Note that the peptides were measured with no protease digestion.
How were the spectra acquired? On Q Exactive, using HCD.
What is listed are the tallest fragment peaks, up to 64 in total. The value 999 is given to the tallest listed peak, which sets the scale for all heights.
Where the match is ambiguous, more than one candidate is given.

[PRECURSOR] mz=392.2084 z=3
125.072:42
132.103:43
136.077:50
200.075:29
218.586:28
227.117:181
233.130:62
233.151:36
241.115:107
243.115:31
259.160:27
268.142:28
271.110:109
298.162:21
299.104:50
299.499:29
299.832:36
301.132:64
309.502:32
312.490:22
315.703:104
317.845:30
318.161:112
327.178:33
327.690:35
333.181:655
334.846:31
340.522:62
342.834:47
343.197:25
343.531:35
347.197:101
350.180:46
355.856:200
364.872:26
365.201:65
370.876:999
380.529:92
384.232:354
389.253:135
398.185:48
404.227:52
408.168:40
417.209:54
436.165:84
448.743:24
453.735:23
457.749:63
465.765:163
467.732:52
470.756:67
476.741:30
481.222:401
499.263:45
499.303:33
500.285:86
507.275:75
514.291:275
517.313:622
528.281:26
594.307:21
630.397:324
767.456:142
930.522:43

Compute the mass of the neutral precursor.
Using (m/z − 1.00728) × 3, the mass is 1173.603 Da.

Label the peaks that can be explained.
370.876 = parent-CH4SO³⁺, 517.313 = y4, 481.222 = b4-CH4SO, 384.232 = y6²⁺, 630.397 = y5, 514.291 = y8²⁺, 465.765 = y7²⁺, 767.456 = y6, 389.253 = y3, 315.703 = y5²⁺, 500.285 = y4-NH3, 136.077 = imm. Y, 398.185 = PYH internal, 930.522 = y7, 132.103 = y1, 233.151 = y2, 499.303 = y4-H2O, 259.160 = y4²⁺, 343.197 = y8³⁺, 594.307 = b5-CH4SO

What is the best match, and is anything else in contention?
M[Oxidation]PYHIQRTI (secure)